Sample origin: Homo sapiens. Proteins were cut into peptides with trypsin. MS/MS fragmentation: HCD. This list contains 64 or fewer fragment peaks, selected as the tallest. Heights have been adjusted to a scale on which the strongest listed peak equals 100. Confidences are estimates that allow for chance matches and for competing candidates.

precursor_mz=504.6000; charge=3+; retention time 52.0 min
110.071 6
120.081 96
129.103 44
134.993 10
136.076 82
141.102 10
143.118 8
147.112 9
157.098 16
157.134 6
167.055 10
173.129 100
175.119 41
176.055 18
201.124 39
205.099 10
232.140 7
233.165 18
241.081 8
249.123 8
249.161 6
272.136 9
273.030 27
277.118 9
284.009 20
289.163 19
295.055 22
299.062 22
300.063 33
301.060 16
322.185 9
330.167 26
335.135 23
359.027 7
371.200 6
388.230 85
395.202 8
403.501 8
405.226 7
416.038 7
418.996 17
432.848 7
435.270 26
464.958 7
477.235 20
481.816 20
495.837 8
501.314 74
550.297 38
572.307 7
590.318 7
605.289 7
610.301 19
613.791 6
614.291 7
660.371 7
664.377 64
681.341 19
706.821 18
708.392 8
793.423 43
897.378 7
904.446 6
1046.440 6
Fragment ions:
mz,ion
175.12,y1 +R
289.16,y2 +N
388.23,y3 +V
501.31,y4 +I
664.38,y5 +Y
793.42,y6 +E
201.12,b2 +TV
330.17,b3 +E
477.24,b4 +F
590.32,b5 +L
272.14,y2-NH3
371.20,y3-NH3
904.45,y7-NH3
572.31,b5-H2O
173.13,a2
249.12,internal EF-CO
277.12,internal EF
120.08,immonium F
136.08,immonium Y
Leading candidate: TVEFLQEYIVNR isolated at M+1 (90%)
Mods: none; Molecular formula: C69H107N17O21; Monoisotopic mass: 1509.7827 Da; Intensity explained: 54%; Backbone bonds with an ion: 10 of 11; Source protein: A-kinase anchor protein 8 (AKAP8, O43823); Organism: Homo sapiens; Measured neutral mass: 1510.778 Da (M+1 peak); Residues whose order the peaks leave open: T1-V2